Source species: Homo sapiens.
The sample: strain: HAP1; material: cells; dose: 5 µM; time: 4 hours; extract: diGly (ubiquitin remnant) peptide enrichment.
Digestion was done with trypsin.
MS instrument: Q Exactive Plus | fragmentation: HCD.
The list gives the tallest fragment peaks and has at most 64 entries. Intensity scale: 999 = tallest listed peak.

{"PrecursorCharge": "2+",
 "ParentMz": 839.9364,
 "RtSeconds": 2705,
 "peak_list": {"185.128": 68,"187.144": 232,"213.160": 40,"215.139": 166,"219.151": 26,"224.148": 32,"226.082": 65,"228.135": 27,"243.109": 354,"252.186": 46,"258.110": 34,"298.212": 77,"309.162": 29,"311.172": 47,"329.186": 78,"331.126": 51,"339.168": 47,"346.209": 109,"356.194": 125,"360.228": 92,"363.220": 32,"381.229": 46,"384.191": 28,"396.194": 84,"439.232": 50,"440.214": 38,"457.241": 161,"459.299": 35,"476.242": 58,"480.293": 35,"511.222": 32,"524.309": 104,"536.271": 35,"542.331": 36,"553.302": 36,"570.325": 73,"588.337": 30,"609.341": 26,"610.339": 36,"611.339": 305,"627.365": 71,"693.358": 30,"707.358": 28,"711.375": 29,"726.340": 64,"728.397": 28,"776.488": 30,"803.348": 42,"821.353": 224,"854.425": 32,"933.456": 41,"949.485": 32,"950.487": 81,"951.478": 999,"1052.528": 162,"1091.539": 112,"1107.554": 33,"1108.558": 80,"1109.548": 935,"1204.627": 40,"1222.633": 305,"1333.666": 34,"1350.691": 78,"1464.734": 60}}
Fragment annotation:
m/z 185.13: y1+
m/z 298.21: y2+
m/z 524.31: y4+
m/z 611.34: y5+
m/z 854.43: y7+
m/z 951.48: y8+
m/z 476.24: y8++
m/z 1052.53: y9+
m/z 1109.55: y10+
m/z 1222.63: y11+
m/z 1350.69: y12+
m/z 1464.73: y13+
m/z 215.14: b2+
m/z 329.19: b3+
m/z 457.24: b4+
m/z 570.33: b5+
m/z 728.40: b7+
m/z 1091.54: y10-H2O+
m/z 1204.63: y11-H2O+
m/z 1333.67: y12-NH3+
m/z 311.17: b3-H2O+
m/z 439.23: b4-H2O+
m/z 440.21: b4-NH3+
m/z 553.30: b5-NH3+
m/z 609.34: b6-H2O+
m/z 711.38: b7-NH3+
m/z 187.14: a2+
m/z 542.33: a5+
m/z 228.14: internal LN
m/z 243.11: internal NQ
m/z 331.13: internal QDS
m/z 356.19: internal LNQ
m/z 384.19: internal GTPQ
Candidate: TLNQLGTPQDSPELR[Label:13C(6)15N(4)]
How sure: almost certain, 99%
Other contenders: nothing close
PTMs: a heavy SILAC label on R15
Elemental formula: C64[13C]6H117N17[15N]4O26
Mass error: +1.3 ppm
Intensity explained: 75%
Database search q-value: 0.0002
From protein: Syntaxin-7 (STX7, O15400)
Position in protein: 35-49
Neutral mass: 1677.858 Da
Residues whose order the peaks leave open: T1-L2, Q9-D10, P12-E13